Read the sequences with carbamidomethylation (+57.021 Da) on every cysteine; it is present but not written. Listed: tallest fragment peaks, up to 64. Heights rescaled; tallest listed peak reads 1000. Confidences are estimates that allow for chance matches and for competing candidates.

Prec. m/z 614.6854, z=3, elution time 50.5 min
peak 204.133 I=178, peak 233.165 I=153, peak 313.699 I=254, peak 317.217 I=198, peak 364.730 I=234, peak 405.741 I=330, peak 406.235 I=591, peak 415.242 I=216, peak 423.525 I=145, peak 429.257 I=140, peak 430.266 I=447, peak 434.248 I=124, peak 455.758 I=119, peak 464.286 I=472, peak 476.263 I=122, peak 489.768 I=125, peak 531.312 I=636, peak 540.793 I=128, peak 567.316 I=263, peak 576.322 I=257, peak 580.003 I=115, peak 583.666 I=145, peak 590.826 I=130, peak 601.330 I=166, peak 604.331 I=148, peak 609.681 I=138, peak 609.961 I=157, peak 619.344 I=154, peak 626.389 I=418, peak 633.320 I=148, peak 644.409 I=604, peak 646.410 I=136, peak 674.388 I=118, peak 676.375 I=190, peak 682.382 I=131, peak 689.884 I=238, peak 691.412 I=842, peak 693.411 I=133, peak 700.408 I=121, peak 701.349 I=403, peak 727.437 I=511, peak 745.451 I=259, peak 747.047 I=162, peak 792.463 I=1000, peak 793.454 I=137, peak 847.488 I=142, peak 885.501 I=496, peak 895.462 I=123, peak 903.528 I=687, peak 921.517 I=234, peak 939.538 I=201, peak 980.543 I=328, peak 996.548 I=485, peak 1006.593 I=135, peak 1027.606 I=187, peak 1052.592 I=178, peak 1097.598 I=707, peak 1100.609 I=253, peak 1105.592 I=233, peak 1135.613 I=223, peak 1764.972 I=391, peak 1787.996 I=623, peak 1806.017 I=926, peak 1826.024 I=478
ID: KTSLTLTTGFTNLFLGK
Reliability: 99%
Could also be: none
Monoisotopic mass: 1841.0299 Da; Precursor error: +2.5 ppm; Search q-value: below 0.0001; Source protein: Outer membrane protein beta-barrel domain-containing protein (SAMN05444388_102608, A0A1M6WKS6); Protein positions: 66-82; Neutral mass: 1841.034 Da
Assignments: 204.13 = y(2); 313.70 = b(6)-H2O^2+; 317.22 = y(3); 415.24 = b(8)-NH3^2+; 430.27 = b(4); 464.29 = y(4); 489.77 = y(9)-H2O^2+; 531.31 = b(5); 540.79 = y(10)-NH3^2+; 567.32 = b(11)-H2O^2+; 576.32 = b(11)^2+; 590.83 = y(11)-H2O^2+; 626.39 = b(6)-H2O; 644.41 = b(6); 674.39 = y(6)-NH3; 689.88 = b(13)^2+; 691.41 = y(6); 727.44 = b(7)-H2O; 745.45 = b(7); 792.46 = y(7); 885.50 = b(9)-H2O; 903.53 = b(9); 921.52 = y(8)-H2O; 939.54 = y(8); 996.55 = y(9); 1097.60 = y(10)

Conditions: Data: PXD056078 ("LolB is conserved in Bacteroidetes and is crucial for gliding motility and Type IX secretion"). The material is from Flavobacterium johnsoniae. Digest: trypsin. Measured on timsTOF Pro.